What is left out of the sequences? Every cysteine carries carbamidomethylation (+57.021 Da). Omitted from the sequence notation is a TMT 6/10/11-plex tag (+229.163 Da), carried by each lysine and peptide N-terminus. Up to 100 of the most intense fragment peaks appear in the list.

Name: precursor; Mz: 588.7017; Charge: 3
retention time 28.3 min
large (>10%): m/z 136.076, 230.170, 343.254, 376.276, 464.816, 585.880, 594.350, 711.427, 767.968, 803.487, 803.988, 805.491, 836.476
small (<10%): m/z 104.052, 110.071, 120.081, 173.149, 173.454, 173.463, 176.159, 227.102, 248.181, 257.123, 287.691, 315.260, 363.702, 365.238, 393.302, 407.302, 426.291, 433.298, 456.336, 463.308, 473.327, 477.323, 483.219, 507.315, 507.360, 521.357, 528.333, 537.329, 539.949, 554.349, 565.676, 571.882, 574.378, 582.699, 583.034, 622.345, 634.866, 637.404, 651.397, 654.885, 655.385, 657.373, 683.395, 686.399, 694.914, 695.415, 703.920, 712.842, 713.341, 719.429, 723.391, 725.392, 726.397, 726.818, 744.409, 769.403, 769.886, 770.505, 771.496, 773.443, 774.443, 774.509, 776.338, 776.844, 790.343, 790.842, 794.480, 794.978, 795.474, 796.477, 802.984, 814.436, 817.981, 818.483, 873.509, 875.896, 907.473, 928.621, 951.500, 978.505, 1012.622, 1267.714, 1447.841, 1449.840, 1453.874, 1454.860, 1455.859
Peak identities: 376.276 is y1 +K, 463.308 is y2 +S, 594.350 is y3 +M, 723.391 is y4 +E, 836.476 is y5 +L, 951.500 is y6 +D, 654.885 is y7++ +K, 711.427 is y8++ +L, 343.254 is b1 +I, 456.336 is b2 +L, 407.302 is b3++ +K, 928.621 is b4 +D, 464.816 is b4++, 521.357 is b5++ +L, 585.880 is b6++ +E, 651.397 is b7++ +M, 694.914 is b8++ +S, 686.399 is b8-NH3++, 315.260 is a1, 582.699 is parent-H2O+++, 583.034 is parent-NH3+++, 104.052 is immonium M, 230.170 is tag ion, 655.385 is y7++ isotope, 695.415 is b8++ isotope
Rank 1: ILKDLEMSK
Reliability: high
Modified residues: only the fixed ones; Mass error: -0.1 ppm; Share of listed intensity explained: 35%; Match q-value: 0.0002; Protein: Diacylglycerol kinase alpha (DGKA, P23743); Residues: 485-493; Order not fixed by the main ion series: none

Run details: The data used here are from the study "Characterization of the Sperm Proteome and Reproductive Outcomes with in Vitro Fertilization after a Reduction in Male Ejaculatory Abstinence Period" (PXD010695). The material is from Homo sapiens. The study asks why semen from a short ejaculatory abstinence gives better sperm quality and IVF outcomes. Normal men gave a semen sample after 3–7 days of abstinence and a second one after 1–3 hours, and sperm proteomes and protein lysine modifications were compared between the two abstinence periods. Experimental condition: material: sperm from semen; clinical group: normal. Proteins were digested with trypsin. For these measurements the instrument was Orbitrap Fusion and fragmentation was done by HCD.